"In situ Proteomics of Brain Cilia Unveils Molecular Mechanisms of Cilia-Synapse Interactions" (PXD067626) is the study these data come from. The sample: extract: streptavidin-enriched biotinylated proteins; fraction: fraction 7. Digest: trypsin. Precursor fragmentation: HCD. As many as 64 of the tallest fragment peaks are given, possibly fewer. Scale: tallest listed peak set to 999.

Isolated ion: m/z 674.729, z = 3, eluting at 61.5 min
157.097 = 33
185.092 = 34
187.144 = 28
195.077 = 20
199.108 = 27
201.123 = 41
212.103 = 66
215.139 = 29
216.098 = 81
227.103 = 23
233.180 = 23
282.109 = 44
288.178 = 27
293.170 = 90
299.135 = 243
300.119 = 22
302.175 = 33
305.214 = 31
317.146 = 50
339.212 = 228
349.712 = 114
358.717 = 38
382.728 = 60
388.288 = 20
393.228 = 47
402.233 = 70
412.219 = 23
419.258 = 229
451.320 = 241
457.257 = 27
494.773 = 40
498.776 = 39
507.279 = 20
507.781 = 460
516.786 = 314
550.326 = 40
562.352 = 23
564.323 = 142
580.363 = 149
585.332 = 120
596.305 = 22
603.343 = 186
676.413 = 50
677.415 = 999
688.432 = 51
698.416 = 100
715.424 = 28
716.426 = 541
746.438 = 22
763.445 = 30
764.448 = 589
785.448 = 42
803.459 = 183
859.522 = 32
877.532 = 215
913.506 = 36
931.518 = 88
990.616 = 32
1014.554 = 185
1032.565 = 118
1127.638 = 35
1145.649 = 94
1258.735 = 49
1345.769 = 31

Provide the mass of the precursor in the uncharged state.
The neutral mass is 2021.165 Da, from (m/z − 1.00728) × 3.

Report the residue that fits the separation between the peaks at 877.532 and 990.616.
The interval measures 113.084 and matches leucine or isoleucine (L/I), residue mass 113.084.

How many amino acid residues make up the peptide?
13 residues in total.

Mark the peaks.
y1+ (451.320); y2+ (580.363); y3+ (677.415); y3++ (339.212); y4+ (764.448); y4++ (382.728); y5+ (877.532); y6+ (990.616); b1+ (419.258); b3+ (603.343); b4+ (716.426); b5+ (803.459); b6+ (931.518); b7+ (1032.565); b8+ (1145.649); b9+ (1258.735); b10+ (1345.769); y2-H2O+ (562.352); y4-H2O+ (746.438); y5-H2O+ (859.522); b3-H2O+ (585.332); b4-H2O+ (698.416); b5-H2O+ (785.448); b6-H2O+ (913.506); b7-H2O+ (1014.554); b8-H2O+ (1127.638); a4+ (688.432); internal-PS-CO (157.097); internal-PS (185.092); internal-TL-CO (187.144); internal-PE-CO (199.108); internal-SI (201.123); internal-TL (215.139); internal-SQ (216.098); internal-PE (227.103); internal-SQT-H2O (299.135); internal-SQT (317.146); tag ion (305.214)

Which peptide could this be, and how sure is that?
[TMTpro]-NPSISQTLLSPEK[TMTpro] (0.99)

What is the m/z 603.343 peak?
The peak at m/z 603.343 is assigned to b3+, which represents the first 3 residues (NPS), charge 1+.

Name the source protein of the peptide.
Proteasome activator complex subunit 4 (Psme4, Q5SSW2), residues 1112 to 1124.